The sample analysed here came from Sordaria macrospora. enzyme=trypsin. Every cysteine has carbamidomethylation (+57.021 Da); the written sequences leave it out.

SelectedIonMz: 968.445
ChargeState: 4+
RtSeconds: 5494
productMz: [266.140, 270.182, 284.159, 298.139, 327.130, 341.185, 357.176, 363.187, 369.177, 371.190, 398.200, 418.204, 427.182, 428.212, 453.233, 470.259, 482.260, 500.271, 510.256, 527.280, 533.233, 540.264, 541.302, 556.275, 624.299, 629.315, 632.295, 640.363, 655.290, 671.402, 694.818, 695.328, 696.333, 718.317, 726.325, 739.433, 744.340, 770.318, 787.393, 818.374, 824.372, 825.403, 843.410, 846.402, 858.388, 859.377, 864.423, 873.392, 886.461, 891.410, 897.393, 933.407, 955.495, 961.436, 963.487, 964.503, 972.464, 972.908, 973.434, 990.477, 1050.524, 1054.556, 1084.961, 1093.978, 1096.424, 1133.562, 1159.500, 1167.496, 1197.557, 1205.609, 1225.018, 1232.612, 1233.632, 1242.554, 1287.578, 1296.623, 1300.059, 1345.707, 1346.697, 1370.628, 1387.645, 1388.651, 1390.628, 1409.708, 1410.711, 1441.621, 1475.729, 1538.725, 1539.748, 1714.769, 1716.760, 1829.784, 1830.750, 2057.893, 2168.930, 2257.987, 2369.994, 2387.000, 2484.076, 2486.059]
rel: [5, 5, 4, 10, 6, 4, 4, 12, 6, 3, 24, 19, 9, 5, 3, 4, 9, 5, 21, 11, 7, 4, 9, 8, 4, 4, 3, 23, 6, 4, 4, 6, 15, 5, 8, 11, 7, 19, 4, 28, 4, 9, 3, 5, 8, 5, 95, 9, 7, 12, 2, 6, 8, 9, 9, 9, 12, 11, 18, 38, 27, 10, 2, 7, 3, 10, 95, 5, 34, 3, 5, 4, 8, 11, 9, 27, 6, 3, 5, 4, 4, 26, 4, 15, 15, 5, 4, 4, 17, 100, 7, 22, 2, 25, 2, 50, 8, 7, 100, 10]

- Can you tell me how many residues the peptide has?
  A total of 34 residues.

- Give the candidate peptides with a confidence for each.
    EGSLLEDFVPSVNPEAEIDDPNDTKPEDWVDQDR | 99%

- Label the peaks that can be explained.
  418.20  y3
533.23  y4
632.30  y5
818.37  y6
933.41  y7
1159.50  y9
1287.58  y10
1388.65  y11
694.82  y11^2+
1714.77  y14
1829.78  y15
972.91  y16^2+
2057.89  y17
1093.98  y18^2+
2257.99  y19
2387.00  y20
2484.08  y21
1242.55  y21^2+
500.27  b5
629.32  b6
744.34  b7
891.41  b8
990.48  b9
2168.93  y18-18
1084.96  y18-18^2+
2369.99  y20-17
369.18  b4-18
482.26  b5-18
726.33  b7-18
873.39  b8-18
972.46  b9-18
1370.63  b13-17
284.16  int. VPS
298.14  int. PEA
327.13  int. DPN
398.20  int. PSVN
427.18  int. PEAE
540.26  int. PEAEI
556.28  int. PNDTK
624.30  int. PSVNPE
655.29  int. PEAEID
Likely co-fragmented peptide: VAVQELVM[Oxidation]SVPAWFTDK (2+), giving b3 270.18, y3 363.19, y4 510.26, b5 527.28, b6 640.36, y5 696.33, b7 739.43, y7 864.42, y8 963.49, y9 1050.52, y10 1197.56, y11 1296.62, y12 1409.71